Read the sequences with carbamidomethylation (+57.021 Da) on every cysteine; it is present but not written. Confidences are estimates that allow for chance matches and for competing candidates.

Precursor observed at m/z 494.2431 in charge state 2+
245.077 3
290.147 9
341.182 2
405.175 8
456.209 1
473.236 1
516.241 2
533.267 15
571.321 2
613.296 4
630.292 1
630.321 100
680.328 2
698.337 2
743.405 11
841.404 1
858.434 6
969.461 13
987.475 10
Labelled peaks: 245.08 -> b2; 290.15 -> y2; 341.18 -> PKN[Deamidated] internal; 405.18 -> y3; 456.21 -> PKN[Deamidated]D internal; 516.24 -> y4-NH3; 533.27 -> y4; 613.30 -> y5-NH3; 630.32 -> y5; 680.33 -> b6-H2O; 698.34 -> b6; 743.41 -> y6; 841.40 -> y7-NH3; 858.43 -> y7; 987.48 -> prec
Suggested sequence: EDLPKN[Deamidated]DR
Reliability: 99%
Could also be: -
PTMs: deamidation on N6 | Elemental formula: C40H66N12O17 | Theoretical neutral mass: 986.4669 Da | Precursor mass error: +4.8 ppm | Matched intensity: 91% | Bonds covered: 6 of 7 | Precursor neutral mass: 986.472 Da | Stretches of unproven order: D7-R8

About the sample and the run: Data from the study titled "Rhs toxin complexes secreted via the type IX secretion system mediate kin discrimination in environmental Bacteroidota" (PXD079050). Taxon: Chryseobacterium nematophagum. The sample: material: culture supernatant (secreted proteins); genotype: wild type; time: overnight culture; extract: TCA precipitation. Protease: trypsin. Mass spectrometer used: timsTOF HT.